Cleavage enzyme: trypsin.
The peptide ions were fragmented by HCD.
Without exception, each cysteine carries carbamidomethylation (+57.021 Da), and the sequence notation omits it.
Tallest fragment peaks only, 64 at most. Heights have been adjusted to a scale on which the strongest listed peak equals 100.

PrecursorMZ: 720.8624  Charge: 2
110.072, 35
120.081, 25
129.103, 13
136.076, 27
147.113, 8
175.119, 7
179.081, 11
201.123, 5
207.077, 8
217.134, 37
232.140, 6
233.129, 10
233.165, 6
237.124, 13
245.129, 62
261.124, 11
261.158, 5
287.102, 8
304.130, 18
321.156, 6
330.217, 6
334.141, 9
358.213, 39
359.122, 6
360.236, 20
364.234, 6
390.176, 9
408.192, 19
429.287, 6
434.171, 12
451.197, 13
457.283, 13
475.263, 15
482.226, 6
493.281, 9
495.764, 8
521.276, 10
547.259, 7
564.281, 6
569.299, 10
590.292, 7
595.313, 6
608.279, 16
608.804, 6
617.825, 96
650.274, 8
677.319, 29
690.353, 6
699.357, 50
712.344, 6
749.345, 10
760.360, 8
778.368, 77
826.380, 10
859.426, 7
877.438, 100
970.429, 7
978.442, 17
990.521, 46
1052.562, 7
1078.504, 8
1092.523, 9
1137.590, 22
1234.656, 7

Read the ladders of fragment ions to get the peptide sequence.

The precursor is at m/z 720.8624, its charge is 2+, and its neutral mass is 1439.710 Da.

Series: y; read from: C-terminus; start: water plus a proton (19.018):
y1 147.113: +128.095 = K
y3 360.236: +213.123 = tentatively G + R, or N + V, order unknown
y4 475.263: +115.027 = D
y5 590.292: +115.029 = D
y6 677.319: +87.027 = S
y7 778.368: +101.049 = T
y8 877.438: +99.070 = V
y9 990.521: +113.083 = L/I
y10 1137.590: +147.069 = F
End of the y ladder to MH+: 303.13 = tentatively M(+15.99) + R, order unknown

Starting from a proton (1.007), the b series reads from the N-terminus:
b1 207.077: +206.070 = Y with the terminal +43.01
b2 304.130: +97.053 = P
b3 451.197: +147.067 = F
b4 564.281: +113.084 = L/I

That gives (+43.01)-YPFLVTSDD(213.123 Da)K; these steps do not settle the rest. I and L are not distinguished.

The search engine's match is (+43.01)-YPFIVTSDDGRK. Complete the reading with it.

213.123 Da is GR, whose residues add up to 213.123.
Its calculated mass is 1439.704 Da, and the precursor gives 1439.710.

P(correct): 99%
Annotation:
mz,ion
877.44,y8
617.83,y11^2
778.37,y7
245.13,internal PF
990.52,y9
358.21,internal PFI
217.13,internal PF-28
677.32,y6
136.08,imm(Y)
120.08,imm(F)
1137.59,y10
360.24,y3
304.13,b2
475.26,y4
451.20,b3
129.10,y1-18
457.28,internal PFIV
179.08,a1
569.30,y10^2
207.08,b1
760.36,y7-18
147.11,y1
495.76,y9^2
859.43,y8-18
590.29,y5
712.34,precursor-17^2
233.17,internal FI-28
564.28,b4
261.16,internal FI
201.12,internal VT